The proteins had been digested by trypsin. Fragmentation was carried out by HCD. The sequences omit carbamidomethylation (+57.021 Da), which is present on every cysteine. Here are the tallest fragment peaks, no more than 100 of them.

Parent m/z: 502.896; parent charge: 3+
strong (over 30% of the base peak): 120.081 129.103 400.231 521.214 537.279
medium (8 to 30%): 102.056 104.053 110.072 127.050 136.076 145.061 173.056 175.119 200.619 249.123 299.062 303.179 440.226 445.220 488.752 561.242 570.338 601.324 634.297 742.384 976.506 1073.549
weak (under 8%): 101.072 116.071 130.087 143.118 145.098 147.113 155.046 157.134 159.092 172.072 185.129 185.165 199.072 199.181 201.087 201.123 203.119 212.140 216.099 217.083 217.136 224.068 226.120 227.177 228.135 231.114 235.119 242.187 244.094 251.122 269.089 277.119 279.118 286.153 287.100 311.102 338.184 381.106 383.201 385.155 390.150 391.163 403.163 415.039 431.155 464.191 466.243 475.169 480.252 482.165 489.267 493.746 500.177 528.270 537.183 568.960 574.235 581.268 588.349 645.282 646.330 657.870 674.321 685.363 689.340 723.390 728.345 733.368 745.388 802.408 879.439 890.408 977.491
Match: TDEEVAEVIGCER, probability 0.90
Modifications: only the fixed ones
Monoisotopic mass: 1505.6668 Da
Intensity explained: 13%
Cleavages seen: 9 of 12
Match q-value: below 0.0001
Order taken from the database: T1-D2, C11-E12
Explained peaks: 175.119 y1 | 464.191 y3 | 521.214 y4 | 634.297 y5 | 733.368 y6 | 217.083 b2 | 475.169 b4 | 574.235 b5 | 645.282 b6 | 286.153 y2-H2O | 199.072 b2-H2O | 102.056 Imm-E
Probable second peptide in the scan: DGNEFMLKPPHGDGLPQR (4+, m/z 502.75): 173.056 b2 | 287.100 b3 | 303.179 y2 | 400.231 y3 | 570.338 y5 | 685.363 y6 | 742.384 y7 | 879.439 y8 | 1073.549 y10